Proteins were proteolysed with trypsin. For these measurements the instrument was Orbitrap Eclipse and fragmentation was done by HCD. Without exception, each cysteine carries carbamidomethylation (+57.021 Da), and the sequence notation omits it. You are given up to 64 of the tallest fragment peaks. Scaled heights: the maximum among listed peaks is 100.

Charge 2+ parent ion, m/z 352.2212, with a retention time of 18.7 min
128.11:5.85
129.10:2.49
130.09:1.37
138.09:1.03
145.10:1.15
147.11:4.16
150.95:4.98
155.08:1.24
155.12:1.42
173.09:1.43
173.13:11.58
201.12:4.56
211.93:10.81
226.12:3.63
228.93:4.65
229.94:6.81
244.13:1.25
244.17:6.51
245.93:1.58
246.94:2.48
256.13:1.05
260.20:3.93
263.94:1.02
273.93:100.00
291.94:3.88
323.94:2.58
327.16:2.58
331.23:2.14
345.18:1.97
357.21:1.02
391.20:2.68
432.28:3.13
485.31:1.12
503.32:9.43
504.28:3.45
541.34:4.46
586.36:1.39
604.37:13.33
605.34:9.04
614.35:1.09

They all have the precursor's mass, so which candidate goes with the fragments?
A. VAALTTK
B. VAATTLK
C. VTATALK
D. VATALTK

Option C: VTATALK. Ion types: b and y; matched: 2 for A, 3 for B, 7 for C and 3 for D.

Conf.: 0.99
Interpreted peaks: 147.11 is y(1), 260.20 is y(2), 331.23 is y(3), 432.28 is y(4), 503.32 is y(5), 604.37 is y(6), 201.12 is b(2), 129.10 is y(1)-H2O, 130.09 is y(1)-NH3, 485.31 is y(5)-H2O, 586.36 is y(6)-H2O, 173.13 is a(2), 244.17 is a(3), 226.12 is ATA-H2O internal, 244.13 is ATA internal, 345.18 is TATA internal, 357.21 is ATAL internal